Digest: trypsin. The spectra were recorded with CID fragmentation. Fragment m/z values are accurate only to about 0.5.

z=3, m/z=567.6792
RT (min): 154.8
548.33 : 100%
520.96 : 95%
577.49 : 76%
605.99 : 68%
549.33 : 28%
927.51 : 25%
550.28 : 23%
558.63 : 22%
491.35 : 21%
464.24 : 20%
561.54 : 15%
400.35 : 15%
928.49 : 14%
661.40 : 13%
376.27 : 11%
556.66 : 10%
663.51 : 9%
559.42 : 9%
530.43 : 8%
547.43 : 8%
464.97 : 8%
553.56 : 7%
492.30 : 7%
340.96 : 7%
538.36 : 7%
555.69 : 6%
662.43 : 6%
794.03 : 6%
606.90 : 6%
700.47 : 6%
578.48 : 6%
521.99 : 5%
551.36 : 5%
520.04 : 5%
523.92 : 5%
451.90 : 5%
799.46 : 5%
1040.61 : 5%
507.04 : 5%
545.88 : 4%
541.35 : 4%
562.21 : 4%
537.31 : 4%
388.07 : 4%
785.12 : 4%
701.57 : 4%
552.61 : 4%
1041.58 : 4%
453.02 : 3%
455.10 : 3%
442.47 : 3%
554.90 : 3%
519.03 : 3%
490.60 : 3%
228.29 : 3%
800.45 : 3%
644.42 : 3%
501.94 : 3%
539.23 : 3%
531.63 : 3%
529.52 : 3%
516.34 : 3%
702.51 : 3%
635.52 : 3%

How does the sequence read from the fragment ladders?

Precursor m/z 567.6792, charge 3+, neutral mass 1700.016 Da.

From a start of water plus a proton (19.018), the y ions read from the C-terminal end:
y1 376.27: +357.25 = K(+229.16)
y2 491.35: +115.08 = D
y3 548.33: +56.98 = G
y4 661.40: +113.07 = L/I
Beyond the last y ion, up to the whole peptide (MH+): 1039.62 = an unresolved gap

b ladder, read from the N-terminal end, beginning with a proton (1.007):
b(n) 700.47: +699.46 = a gap, perhaps K(+229.16) + L/I, after taking off the terminal +229.16
b(n) 799.46: +98.99 = V
b(n) 927.51: +128.05 = Q
b(n) 1040.61: +113.10 = L/I

These singly charged ions give only part of the sequence: {699.46}VQLLGDK[TMT6plex]. Read L as L or I.

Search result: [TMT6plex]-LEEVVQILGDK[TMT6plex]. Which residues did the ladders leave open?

- [TMT6plex]-LEEV: calculated 699.401, observed 699.46
The whole peptide comes to 1700.013 Da, against 1700.016 measured.

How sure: firm
Peak annotations: 376.27 (y1) | 491.35 (y2) | 548.33 (y3) | 661.40 (y4) | 451.90 (y6++) | 700.47 (b4) | 799.46 (b5) | 400.35 (b5++) | 927.51 (b6) | 464.24 (b6++) | 1040.61 (b7) | 520.96 (b7++) | 577.49 (b8++) | 605.99 (b9++) | 663.51 (b10++) | 644.42 (y4-NH3) | 549.33 (y3 13C) | 662.43 (y4 13C) | 800.45 (b5 13C) | 928.49 (b6 13C) | 1041.58 (b7 13C)